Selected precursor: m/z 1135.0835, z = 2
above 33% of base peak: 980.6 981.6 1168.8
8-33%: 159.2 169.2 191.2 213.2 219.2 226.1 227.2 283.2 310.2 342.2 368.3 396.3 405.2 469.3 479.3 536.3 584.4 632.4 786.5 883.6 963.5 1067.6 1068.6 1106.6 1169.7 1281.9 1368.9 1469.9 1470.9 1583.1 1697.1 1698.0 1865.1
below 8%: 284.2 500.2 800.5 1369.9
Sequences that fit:
  FAADPAGGLTSLTSPPPGPGFGVR | 99%
Intensity explained: 72%
Backbone bonds with an ion: 13 of 23
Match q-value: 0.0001
Protein: NADH dehydrogenase [ubiquinone] flavoprotein 2, mitochondrial (409793, A0A7M7R5R1)
Residues: 217-240
Order taken from the database: F1-A2, A3-D4, P5-A6, P17-G18, P19-R24
Assignments: a(2) (191.2) | b(2) (219.2) | b(4) (405.2) | y(6) (632.4) | y(8) (786.5) | b(9) (800.5) | y(9) (883.6) | y(10)-17 (963.5) | y(10) (980.6) | y(10) 13C (981.6) | y(11) (1067.6) | y(11) 13C (1068.6) | y(12) (1168.8) | y(12) 13C (1169.7) | y(13) (1281.9) | y(14) (1368.9) | y(14) 13C (1369.9) | y(15) (1469.9) | y(15) 13C (1470.9) | y(16) (1583.1) | y(18) (1697.1) | y(18) 13C (1698.0) | y(20) (1865.1)

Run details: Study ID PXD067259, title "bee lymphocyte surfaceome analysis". Sample species: Apis mellifera. Experimental condition: material: hemocytes; extract: cell-surface tryptic shaving peptides. Protein cleavage by trypsin. The instrument in this experiment was Orbitrap Exploris 240; ions were fragmented by HCD. MS2 resolution: low (0.5 m/z tolerance).